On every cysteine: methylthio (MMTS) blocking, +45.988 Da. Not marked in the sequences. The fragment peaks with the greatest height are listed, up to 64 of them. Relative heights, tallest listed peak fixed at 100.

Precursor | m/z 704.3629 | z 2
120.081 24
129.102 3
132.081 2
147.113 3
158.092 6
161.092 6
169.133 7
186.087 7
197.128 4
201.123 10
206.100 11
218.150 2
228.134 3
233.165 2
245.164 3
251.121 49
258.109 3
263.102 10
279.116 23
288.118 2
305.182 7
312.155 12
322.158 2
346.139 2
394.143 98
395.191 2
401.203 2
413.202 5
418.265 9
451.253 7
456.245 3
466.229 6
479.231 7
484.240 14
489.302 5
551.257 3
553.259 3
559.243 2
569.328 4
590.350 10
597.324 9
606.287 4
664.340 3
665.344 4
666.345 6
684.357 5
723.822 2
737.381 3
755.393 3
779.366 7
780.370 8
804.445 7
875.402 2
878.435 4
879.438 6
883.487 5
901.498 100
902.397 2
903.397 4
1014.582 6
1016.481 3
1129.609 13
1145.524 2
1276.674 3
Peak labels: 147.11 y1, 218.15 y2, 305.18 y3, 418.27 y4, 489.30 y5, 590.35 y6, 804.45 y8, 901.50 y9, 451.25 y9++, 1014.58 y10, 1129.61 y11, 1276.67 y12, 279.12 b2, 394.14 b3, 129.10 y1-H2O, 201.12 y2-NH3, 883.49 y9-H2O, 251.12 a2, 169.13 int PV-CO, 197.13 int PV, 263.10 int FD, 288.12 int DTA, 312.16 int PVD, 401.20 int DTAL, 413.20 int PVDT, 484.24 int PVDTA, 597.32 int PVDTAL, 120.08 imm. F
Sequence: MFDIPVDTALSAK [99%]
Error: -0.2 ppm
Explained intensity: 76%
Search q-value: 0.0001
Species: Marchantia polymorpha
Measured neutral mass: 1406.711 Da
Stretches of unproven order: V6-D7

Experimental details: The sample under study is from Marchantia polymorpha. Proteins were cut into peptides with trypsin. The spectra come from Orbitrap Exploris 480, and fragmentation was by HCD.